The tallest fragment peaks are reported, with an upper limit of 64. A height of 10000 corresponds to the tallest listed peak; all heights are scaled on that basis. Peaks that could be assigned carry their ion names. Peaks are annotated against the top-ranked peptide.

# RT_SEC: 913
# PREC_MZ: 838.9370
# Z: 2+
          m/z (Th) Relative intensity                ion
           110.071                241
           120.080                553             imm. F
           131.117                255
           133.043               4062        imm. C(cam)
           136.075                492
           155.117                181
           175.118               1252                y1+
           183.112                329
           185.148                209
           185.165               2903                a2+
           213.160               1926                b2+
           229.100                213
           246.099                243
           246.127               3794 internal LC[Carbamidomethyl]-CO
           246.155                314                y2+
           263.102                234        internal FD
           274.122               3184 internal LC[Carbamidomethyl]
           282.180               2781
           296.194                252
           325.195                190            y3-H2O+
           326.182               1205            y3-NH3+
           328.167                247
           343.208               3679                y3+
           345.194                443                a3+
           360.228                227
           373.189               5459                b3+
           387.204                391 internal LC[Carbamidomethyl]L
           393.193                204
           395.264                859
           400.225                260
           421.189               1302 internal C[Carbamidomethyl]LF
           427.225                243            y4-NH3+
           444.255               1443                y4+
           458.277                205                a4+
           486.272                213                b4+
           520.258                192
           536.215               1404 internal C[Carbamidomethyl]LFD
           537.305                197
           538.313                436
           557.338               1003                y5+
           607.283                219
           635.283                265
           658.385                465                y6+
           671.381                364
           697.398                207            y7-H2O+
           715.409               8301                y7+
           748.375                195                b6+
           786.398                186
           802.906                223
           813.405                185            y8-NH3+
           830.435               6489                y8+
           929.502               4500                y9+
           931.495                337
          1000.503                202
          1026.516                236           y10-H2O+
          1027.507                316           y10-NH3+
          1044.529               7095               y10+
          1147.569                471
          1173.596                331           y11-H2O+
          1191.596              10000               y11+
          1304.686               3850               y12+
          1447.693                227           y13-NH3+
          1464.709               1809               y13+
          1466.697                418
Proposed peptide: VLC[Carbamidomethyl]LFDVDGTLTPAR (prob. 99%)
Formula: C74H121N19O23S
Monoisotopic mass: 1675.8603 Da
Precursor mass error: -0.5 ppm
Explained intensity: 88%
Bond coverage: 13 of 14
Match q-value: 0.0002
Measured neutral mass: 1675.859 Da
Order not fixed by the main ion series: V1-L2

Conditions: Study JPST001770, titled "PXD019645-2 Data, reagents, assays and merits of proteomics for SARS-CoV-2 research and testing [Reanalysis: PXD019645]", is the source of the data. Protease: trypsin. The mass spectrometer was Orbitrap Fusion Lumos.